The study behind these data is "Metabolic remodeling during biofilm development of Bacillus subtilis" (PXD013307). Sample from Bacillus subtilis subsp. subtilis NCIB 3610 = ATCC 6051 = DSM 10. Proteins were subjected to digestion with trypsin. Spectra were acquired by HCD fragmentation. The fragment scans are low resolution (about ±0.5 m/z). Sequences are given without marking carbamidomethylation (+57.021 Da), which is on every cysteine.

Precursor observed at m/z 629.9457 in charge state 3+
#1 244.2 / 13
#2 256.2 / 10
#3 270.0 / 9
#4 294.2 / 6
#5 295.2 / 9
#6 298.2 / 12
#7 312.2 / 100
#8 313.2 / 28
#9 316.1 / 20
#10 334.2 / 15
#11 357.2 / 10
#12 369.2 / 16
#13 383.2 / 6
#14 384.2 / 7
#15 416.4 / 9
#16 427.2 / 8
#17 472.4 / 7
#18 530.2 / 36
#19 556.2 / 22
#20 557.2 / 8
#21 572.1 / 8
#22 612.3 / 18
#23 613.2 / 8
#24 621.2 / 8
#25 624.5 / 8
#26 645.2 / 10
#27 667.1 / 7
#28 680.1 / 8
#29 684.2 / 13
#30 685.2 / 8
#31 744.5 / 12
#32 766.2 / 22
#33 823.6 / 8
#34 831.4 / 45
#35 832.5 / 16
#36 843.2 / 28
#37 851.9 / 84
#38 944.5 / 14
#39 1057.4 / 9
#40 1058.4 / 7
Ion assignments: 312.2 y2 +HR, 427.2 y3 +D, 556.2 y4 +E, 684.2 y5 +Q, 831.4 y6 +F, 416.4 y6^2, 680.1 y10^2, 766.2 y12^2 +GD, 851.9 y14^2 +GN, 244.2 b3 +GEG, 530.2 b6 +NGD, 1057.4 b10, 572.1 b15^3, 294.2 y2-H2O, 295.2 y2-NH3, 557.2 y4 M+1, 832.5 y6 M+1, 1058.4 b10 M+1
Best candidate: GEGNGDRIEEFQEDHR
Confidence: 99%
Modifications: none; Theoretical neutral mass: 1886.8143 Da; Mass error: +0.5 ppm; Intensity explained: 61%; Taxon: Bacillus subtilis; Order not shown by the fragments: G1-E2, G5-D6, R7-E10